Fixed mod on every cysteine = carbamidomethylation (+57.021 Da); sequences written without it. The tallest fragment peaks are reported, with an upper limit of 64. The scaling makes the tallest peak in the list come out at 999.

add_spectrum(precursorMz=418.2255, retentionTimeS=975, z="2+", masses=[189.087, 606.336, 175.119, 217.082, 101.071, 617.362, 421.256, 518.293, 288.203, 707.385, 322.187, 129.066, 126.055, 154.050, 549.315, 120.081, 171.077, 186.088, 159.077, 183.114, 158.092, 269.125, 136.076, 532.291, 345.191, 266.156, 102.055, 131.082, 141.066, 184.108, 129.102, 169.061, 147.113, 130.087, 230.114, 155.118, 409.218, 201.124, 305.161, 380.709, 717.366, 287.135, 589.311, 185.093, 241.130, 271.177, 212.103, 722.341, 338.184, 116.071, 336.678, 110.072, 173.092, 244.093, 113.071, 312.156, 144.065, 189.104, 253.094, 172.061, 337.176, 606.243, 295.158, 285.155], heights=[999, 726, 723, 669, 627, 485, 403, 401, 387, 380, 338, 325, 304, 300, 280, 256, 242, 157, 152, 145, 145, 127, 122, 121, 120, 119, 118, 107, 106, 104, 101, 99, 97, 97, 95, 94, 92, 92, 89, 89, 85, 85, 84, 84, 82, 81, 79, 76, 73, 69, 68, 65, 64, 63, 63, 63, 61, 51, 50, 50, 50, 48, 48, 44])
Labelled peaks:
175.119,y(1)
322.187,y(2)
421.256,y(3)
549.315,y(4)
606.336,y(5)
707.385,y(6)
129.066,b(2)
230.114,b(3)
287.135,b(4)
158.092,y(1)-NH3
305.161,y(2)-NH3
532.291,y(4)-NH3
589.311,y(5)-NH3
295.158,y(5)-NH3++
345.191,y(6)-H2O++
380.709,y(7)-H2O++
212.103,b(3)-H2O
269.125,b(4)-H2O
101.071,a(2)
409.218,precursor-H2O++
131.082,int. TG-CO
141.066,int. TG-H2O
159.077,int. TG
173.092,int. AT
186.088,int. GQ
285.155,int. GQV
120.081,immonium F
Match: GATGQVFR (confidence 0.99)
PTMs: none; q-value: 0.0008; Order not fixed by the main ion series: G1-A2

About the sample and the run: Proteins were cut into peptides with trypsin. Instrument = Q Exactive HF; fragmentation = HCD.